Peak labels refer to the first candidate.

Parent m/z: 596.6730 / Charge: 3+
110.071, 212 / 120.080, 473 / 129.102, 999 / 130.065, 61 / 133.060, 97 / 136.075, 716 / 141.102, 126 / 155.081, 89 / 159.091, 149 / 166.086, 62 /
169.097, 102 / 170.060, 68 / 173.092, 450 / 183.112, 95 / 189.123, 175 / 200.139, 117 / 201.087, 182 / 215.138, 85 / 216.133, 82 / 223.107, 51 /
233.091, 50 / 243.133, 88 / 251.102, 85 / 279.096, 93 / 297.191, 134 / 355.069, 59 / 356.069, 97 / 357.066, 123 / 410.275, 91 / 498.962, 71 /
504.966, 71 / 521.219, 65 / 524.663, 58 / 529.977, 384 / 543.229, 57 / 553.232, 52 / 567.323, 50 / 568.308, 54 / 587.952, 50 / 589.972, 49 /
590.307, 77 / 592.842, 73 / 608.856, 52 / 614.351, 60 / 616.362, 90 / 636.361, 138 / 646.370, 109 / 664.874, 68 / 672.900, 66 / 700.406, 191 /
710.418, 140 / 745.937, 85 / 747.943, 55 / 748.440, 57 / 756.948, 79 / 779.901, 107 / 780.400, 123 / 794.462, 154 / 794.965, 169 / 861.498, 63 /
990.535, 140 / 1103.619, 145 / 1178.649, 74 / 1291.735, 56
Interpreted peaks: y2 = 189.123; y11 = 1178.649; y12 = 1291.735; y12^2+ = 646.370; y13^2+ = 710.418; y14^2+ = 745.937; y15^2+ = 794.462; y15^3+ = 529.977; b2 = 201.087; a2 = 173.092; int. PAK = 297.191; int. PAKI = 410.275; Imm-F = 120.080; y15^2+ isotope = 794.965
Interpretation: AEPAKIEAFRASLSKLG
Chance of being right: 0.90
PTMs: none
Elemental formula: C80H134N22O24
Precursor mass error: +1.7 ppm
Intensity explained: 31%
Backbone bonds with an ion: 6 of 16
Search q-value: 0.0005
Organism: Homo sapiens
Precursor neutral mass: 1786.997 Da

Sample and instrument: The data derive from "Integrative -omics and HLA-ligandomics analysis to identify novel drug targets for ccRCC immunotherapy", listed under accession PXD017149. The origin of the sample is Homo sapiens. Conditions of this sample: material: tumor tissue; clinical group: clear cell renal cell carcinoma; extract: HLA class II peptides (Tü39 and L243 immunoprecipitation). Sample preparation did not include digestion with a protease. Tandem mass spectra were obtained on LTQ Orbitrap by means of HCD fragmentation.